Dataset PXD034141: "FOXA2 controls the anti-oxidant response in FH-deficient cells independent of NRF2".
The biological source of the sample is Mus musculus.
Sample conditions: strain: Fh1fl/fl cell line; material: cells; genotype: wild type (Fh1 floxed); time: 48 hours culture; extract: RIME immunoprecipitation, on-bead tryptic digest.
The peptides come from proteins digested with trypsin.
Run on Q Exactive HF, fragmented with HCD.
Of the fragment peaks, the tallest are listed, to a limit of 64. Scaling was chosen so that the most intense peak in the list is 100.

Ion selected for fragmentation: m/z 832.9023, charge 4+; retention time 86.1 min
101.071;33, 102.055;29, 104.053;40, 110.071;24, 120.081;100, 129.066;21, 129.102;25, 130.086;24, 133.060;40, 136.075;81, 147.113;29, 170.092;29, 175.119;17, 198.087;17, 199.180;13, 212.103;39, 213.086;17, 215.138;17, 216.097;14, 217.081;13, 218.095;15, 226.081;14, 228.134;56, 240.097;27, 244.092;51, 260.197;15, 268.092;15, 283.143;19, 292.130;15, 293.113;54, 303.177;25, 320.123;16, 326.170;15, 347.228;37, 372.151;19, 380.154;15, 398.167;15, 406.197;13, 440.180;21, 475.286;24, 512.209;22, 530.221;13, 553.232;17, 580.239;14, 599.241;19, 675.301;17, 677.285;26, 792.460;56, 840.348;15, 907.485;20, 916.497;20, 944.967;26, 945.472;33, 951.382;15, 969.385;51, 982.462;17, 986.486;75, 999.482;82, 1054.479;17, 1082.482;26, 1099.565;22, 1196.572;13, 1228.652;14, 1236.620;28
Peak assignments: immonium F = 120.081, immonium Y = 136.075, y25^3 = 986.486, y7 = 792.460, internal LN = 228.134, internal YE = 293.113, b2 = 244.092, b8 = 969.385, immonium M = 104.053, y3 = 347.228, y16^2 13C = 945.472, immonium Q = 101.071, y1 = 147.113, immonium E = 102.055, y21-NH3^2 = 1236.620, y16^2 = 944.967, b9 = 1082.482, b6 = 677.285, y1-H2O = 129.102, y4 = 475.286, y1-NH3 = 130.086, b5-H2O = 512.209, internal FYE = 440.180, y8 = 907.485, b3 = 372.151, a9 = 1054.479, internal PN[Deamidated] = 213.086, internal N[Deamidated]GF = 320.123, b8-H2O = 951.382, internal PN[Deamidated]L = 326.170, y2 = 260.197, b7 = 840.348, a2 = 216.097, b2-H2O = 226.081, internal YEI = 406.197, b5 = 530.221
Candidate sequences:
1. DQQSAFYEILNMPN[Deamidated]LNEEQRN[Deamidated]GFIQSLK: 30%
2. DQQSAFYEILNMPNLN[Deamidated]EEQRN[Deamidated]GFIQSLK: 30%
3. DQQSAFYEILNMPNLNEEQRN[Deamidated]GFIQSLK isolated at M+1: 10%
4. DQQSAFYEILNMPNLNEEQ[Deamidated]RN[Deamidated]GFIQSLK: 10%
Observed mass: 3327.580 Da